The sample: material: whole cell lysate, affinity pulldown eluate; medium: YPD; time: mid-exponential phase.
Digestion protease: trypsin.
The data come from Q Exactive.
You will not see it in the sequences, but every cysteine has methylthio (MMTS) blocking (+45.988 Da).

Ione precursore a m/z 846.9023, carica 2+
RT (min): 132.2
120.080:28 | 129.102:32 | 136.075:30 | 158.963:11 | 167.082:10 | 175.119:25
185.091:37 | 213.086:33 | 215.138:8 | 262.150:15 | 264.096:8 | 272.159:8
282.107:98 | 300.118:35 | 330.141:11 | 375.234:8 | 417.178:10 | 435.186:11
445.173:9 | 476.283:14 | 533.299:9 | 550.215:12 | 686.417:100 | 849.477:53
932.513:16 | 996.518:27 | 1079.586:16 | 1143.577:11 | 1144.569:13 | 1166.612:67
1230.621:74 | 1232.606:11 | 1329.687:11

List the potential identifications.
DPSYSFM(ox)YPLTLSR
Reliability: 99%

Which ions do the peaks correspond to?
120.080	F immonium
136.075	Y immonium
175.119	y1
185.091	a2
213.086	b2
215.138	internal-LT
262.150	y2
282.107	b3-H2O
300.118	b3
375.234	y3
435.186	internal-PSYS
445.173	b4-H2O
476.283	y4
550.215	b5
686.417	y6
849.477	y7
932.513	y8-CH4SO
996.518	y8
1079.586	y9-CH4SO
1143.577	y9
1166.612	y10-CH4SO
1230.621	y10
1329.687	y11-CH4SO

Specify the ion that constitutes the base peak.
The identity of the m/z 686.417 peak is y6: the last 6 residues (PLTLSR), charge 1+.

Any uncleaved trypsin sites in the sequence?
No.

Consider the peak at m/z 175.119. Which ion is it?
The peak at m/z 175.119 is the ion y1, which here means the last residue (R), charge 1+.